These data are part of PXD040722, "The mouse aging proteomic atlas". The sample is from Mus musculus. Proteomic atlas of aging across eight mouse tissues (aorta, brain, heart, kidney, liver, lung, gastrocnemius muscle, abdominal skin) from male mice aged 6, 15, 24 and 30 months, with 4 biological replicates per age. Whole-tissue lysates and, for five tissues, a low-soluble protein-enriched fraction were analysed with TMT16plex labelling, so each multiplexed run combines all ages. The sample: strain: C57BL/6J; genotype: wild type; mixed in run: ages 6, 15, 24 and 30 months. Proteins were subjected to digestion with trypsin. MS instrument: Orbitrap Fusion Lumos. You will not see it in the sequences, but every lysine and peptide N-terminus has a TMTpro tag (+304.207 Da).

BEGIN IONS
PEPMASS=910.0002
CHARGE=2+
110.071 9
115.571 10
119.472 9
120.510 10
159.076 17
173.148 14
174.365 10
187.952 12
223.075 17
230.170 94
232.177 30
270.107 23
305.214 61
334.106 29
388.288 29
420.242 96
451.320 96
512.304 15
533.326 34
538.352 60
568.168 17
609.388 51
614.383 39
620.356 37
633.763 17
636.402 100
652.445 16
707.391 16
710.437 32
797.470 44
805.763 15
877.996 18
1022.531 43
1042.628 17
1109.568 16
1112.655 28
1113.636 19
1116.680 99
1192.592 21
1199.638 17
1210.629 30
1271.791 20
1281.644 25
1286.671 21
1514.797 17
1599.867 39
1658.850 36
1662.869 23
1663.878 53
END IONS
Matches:
1. DLSSSDLSTASK (very high)
Molecular formula: C64[13C]14H133N15[15N]4O29 | Calculated mass: 1817.9868 Da | Precursor mass error: -0.5 ppm | Matched intensity: 42% | Backbone bonds with an ion: 9 of 11 | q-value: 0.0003 | Species: Mus musculus | Neutral mass: 1817.986 Da
Peak labels:
cleaved tag 305.214
b1 420.242
y1 451.320
b2 533.326
y2 538.352
y3 609.388
b3 620.356
b4 707.391
y4 710.437
y5 797.470
b7 1022.531
b8 1109.568
b9-H2O 1192.592
y9 1199.638
b10 1281.644
y10 1286.671